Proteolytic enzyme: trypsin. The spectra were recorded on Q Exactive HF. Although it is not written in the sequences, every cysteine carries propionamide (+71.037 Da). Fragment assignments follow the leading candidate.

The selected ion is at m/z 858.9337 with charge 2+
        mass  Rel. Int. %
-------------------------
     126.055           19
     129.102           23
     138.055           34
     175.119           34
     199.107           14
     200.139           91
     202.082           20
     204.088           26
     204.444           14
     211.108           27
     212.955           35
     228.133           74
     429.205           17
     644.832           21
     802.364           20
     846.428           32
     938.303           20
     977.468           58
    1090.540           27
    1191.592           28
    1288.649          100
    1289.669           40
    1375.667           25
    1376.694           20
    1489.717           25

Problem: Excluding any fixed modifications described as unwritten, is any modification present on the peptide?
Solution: No, none.

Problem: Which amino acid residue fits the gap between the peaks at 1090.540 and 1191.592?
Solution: The observed gap, 101.052, agrees with the residue mass of threonine (T), 101.048.

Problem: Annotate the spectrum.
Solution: y1 +R = 175.119, y7 = 846.428, y8 +M = 977.468, y9 +L = 1090.540, y10 +T = 1191.592, y11 +P = 1288.649, y11²⁺ = 644.832, y12 +S = 1375.667, y13 +N = 1489.717, b2 +NL = 228.133, b4 +NS = 429.205, b2-NH3 = 211.108, a2 = 200.139, int. PT = 199.107, int. NS = 202.082

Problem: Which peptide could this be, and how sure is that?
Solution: NLNSPTLMEDNVITR (prob. 99%)